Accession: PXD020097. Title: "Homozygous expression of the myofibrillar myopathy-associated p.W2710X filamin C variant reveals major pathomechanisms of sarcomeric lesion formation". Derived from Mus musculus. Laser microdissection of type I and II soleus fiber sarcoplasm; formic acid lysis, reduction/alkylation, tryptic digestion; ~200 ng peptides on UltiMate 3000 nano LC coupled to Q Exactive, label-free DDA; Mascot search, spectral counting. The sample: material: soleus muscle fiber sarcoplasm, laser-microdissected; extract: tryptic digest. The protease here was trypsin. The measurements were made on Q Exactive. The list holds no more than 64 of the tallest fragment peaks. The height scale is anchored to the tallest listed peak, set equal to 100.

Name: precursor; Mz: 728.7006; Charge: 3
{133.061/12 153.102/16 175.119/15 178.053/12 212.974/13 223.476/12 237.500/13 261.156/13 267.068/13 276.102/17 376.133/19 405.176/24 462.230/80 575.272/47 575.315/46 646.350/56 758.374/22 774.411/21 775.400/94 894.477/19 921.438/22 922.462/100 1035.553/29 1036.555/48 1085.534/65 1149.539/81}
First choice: KIEFEQFLPMM[+15.9949]QAISNNK - fairly high; alternatively KIEFEQFLPM[+15.9949]MQAISNNK - very low
The doubt is over which residue is modified.
Calculated monoisotopic mass: 2183.0755 Da; Explained intensity: 83%; Bond coverage: 9 of 17; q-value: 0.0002; Residues whose order the peaks leave open: K1-Q6, P9-M10, S15-N16, N17-K18
Annotated peaks for the first candidate:
  261.156 y2+
  276.102 internal M[+15.9949]Q
  376.133 internal PMM[+15.9949]
  405.176 internal FEQ
  462.230 y4+
  575.272 y10++
  575.315 y5+
  646.350 y6+
  758.374 b6-NH3+
  774.411 y7+
  775.400 b6+
  894.477 a7+
  921.438 y8+
  922.462 b7+
  1035.553 b8+
  1085.534 y10-CH4SO+
  1149.539 y10+